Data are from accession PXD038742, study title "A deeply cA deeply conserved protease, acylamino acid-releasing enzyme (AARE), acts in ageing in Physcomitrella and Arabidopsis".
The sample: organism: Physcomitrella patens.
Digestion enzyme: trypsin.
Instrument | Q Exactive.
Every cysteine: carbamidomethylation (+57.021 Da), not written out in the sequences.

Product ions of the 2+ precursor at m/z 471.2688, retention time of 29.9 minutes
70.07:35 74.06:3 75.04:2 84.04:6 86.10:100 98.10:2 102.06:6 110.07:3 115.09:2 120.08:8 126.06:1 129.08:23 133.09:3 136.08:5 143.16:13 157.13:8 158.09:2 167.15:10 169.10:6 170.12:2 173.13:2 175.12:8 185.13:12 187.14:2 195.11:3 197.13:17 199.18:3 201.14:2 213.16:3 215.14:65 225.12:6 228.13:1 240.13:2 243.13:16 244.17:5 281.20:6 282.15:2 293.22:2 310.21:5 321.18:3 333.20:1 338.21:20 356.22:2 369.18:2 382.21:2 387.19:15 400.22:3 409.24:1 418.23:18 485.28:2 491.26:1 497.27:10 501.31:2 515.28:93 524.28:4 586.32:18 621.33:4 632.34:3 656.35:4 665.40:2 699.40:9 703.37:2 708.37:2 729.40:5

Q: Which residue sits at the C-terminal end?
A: K, lysine.

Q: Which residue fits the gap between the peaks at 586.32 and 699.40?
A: Observed difference: 113.08. Matching residue: leucine or isoleucine (L/I). Residue mass: 113.08.

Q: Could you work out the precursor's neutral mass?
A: 940.523 Da, the result of (m/z minus 1.00728) times 2.

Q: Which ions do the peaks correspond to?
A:
- 321.18: y3 +SSK
- 418.23: y4 +P
- 515.28: y5 +P
- 586.32: y6 +A
- 699.40: y7 +L
- 243.13: b2 +EI
- 356.22: b3 +L
- 400.22: y4-18
- 497.27: y5-18
- 225.12: b2-18
- 338.21: b3-18
- 409.24: b4-18
- 102.06: a1
- 215.14: a2
- 169.10: int(AP)
- 195.11: int(PP)
- 282.15: int(PPS)
- 369.18: int(PPSS)
- 70.07: Imm-P
- 84.04: Imm-E-18
- 86.10: Imm-L/I

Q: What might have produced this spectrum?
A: EILAPPSSK
Chance of being right: 99%
Apparently also in the isolation window: TKFNPGGSPSYVR/3 at m/z 470.58, with y1 175.12, b4 491.26, y4 524.28, y5 621.33, y6 708.37